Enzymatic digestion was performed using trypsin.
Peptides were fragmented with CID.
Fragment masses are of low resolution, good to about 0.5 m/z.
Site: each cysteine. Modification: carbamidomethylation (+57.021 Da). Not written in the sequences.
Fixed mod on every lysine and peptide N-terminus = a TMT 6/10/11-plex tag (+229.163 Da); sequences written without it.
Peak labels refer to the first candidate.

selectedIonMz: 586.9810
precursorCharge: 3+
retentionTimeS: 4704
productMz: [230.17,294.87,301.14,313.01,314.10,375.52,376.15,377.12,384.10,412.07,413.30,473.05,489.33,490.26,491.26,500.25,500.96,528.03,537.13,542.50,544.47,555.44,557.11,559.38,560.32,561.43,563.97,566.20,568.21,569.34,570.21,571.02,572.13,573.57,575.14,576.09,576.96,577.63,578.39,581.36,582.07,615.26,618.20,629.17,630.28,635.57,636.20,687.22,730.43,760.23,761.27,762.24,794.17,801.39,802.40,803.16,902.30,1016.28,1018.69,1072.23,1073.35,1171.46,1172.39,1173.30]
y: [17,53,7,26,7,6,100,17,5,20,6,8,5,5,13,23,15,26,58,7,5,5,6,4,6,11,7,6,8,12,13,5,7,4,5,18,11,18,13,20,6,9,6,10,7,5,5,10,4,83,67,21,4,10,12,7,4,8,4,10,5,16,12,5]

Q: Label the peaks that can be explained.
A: 294.87: y3(2+), 301.14: b1, 376.15: y1, 377.12: y1 isotope, 473.05: b7(2+) or y2-18, 491.26: y2, 500.25: y7(2+), 537.13: b8(2+), 570.21: y3-18, 571.02: y3-18 isotope, 629.17: b4, 687.22: y4, 760.23: b5, 902.30: y6, 1072.23: b8, 1073.35: b8 isotope, 1171.46: b9, 1172.39: b9 isotope

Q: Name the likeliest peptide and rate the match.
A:
  APCAMPSQVPDK (prob. 99%)